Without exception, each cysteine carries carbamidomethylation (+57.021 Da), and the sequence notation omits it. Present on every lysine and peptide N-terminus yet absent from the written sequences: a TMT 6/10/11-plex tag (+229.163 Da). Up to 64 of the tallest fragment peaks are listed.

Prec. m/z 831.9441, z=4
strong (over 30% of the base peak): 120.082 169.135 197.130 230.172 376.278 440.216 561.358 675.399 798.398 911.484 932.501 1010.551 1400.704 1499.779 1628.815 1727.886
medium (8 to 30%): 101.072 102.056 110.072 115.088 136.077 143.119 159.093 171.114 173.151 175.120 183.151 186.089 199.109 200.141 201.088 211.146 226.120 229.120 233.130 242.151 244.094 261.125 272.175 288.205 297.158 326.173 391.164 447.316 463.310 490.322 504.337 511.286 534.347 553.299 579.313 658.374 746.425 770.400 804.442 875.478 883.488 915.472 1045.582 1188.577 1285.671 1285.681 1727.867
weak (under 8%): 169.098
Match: GSHTGELVFQDVEVPVENILGAENGGAK
Confidence in the match: 0.99
Other candidates: n/a
PTMs: only the fixed ones
Molecular formula: C140[13C]8H236N36[15N]2O48
Precursor mass error: +2.1 ppm
Share of listed intensity explained: 82%
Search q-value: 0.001
Source protein: Isovaleryl-CoA dehydrogenase, mitochondrial (ivd1, Q0KFA2)
Protein positions: 212-239
Species: Cupriavidus necator
Order taken from the database: G1-H3, T4-E6, P15-I19
Interpreted peaks: {"y1+": 376.28, "y2+": 447.32, "y3+": 504.34, "y4+": 561.36, "y5+": 675.40, "y6+": 804.44, "y7+": 875.48, "y8+": 932.50, "y9+": 1045.58, "b3+": 511.29, "b6+": 798.40, "b7+": 911.48, "b8+": 1010.55, "b9++": 579.31, "b10+": 1285.67, "b11+": 1400.70, "b12+": 1499.78, "b13+": 1628.82, "b14+": 1727.89, "y5-NH3+": 658.37, "y8-NH3+": 915.47, "b5-H2O++": 326.17, "a6+": 770.40, "a7+": 883.49, "internal LG-CO": 143.12, "internal VP-CO": 169.14, "internal LG": 171.11, "internal GGA": 186.09, "internal VP": 197.13, "internal AE": 201.09, "internal VE": 229.12, "internal LGA": 242.15, "internal QD": 244.09, "internal FQD": 391.16, "internal PVEN": 440.22, "internal PVENI": 553.30, "imm(Q)": 101.07, "imm(E)": 102.06, "imm(H)": 110.07, "imm(F)": 120.08, "whole tag": 230.17}

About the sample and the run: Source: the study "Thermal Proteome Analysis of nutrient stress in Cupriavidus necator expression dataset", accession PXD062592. The origin of the sample is Cupriavidus necator H16. Cells lysed in urea or heated over a 30–100 °C gradient then lysed; tryptic digestion, TMT-10plex labelling for thermal profiling; nano-LC C18, 300 min gradient; Q Exactive positive mode, top-12 DDA HCD; MaxQuant search. Recorded for this sample: strain: H16; material: cells. The peptides come from proteins digested with trypsin. Mass spectrometer: Q Exactive. Fragments with a clear isotope pattern were recalculated as singly charged ions.